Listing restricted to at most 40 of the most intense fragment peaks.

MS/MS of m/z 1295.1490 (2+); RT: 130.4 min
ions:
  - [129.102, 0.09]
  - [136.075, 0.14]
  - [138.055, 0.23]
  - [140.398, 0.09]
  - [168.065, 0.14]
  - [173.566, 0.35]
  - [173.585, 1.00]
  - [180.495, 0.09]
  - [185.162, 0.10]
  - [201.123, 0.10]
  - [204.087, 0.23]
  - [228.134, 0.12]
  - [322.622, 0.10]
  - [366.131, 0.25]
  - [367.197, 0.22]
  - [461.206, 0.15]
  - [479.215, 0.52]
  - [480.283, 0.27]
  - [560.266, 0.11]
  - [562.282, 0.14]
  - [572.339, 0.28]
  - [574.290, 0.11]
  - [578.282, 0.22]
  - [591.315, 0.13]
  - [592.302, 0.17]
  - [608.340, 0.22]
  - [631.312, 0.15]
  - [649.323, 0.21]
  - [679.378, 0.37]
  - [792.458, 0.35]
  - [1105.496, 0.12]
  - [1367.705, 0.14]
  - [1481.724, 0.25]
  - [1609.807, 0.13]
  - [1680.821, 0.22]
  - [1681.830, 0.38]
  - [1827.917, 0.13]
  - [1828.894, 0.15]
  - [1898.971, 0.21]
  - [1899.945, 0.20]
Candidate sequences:
1) LSYDIVAFAQNAC[Methylthio]QQVLAQLGYK (confidence 99%)
PTMs: methylthio (MMTS) blocking on C13; Molecular formula: C116H181N29O34S2; Matched intensity: 50%; Bond coverage: 12 of 22; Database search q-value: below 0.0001; Protein: Carbohydrate sulfotransferase 1 (Chst1, Q9EQC0); Residues: 364-386
Assigned peaks: {"b4": 479.215, "y15 isotope": 1681.830, "y6": 679.378, "y7": 792.458, "y4": 480.283, "y13": 1481.724, "internal SYD": 366.131, "y15": 1680.821, "y5": 608.340, "y3": 367.197, "b5": 592.302, "b4-H2O": 461.206, "immonium Y": 136.075, "y16": 1827.917, "y14": 1609.807, "y5-NH3": 591.315, "internal QV": 228.134, "b5-H2O": 574.290, "b2": 201.123, "y1-H2O": 129.102}

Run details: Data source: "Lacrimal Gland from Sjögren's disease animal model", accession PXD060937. The sample under study is from Mus musculus. The study compares the lacrimal gland proteome of a mouse model of Sjögren's disease and aqueous-deficient dry eye with wild-type control mice. Lacrimal glands from 38-week-old male NOD-derived NOR/LtJ mice and age- and sex-matched BALB/c controls were analysed by label-free quantitative proteomics. Experimental condition: material: lacrimal gland; strain: BALB/c; health: healthy control; time: 38 weeks of age; extract: urea lysate, S-Trap tryptic digest. Peptides were produced with trypsin as the protease. Mass spectrometer Orbitrap Fusion ETD, fragmentation HCD.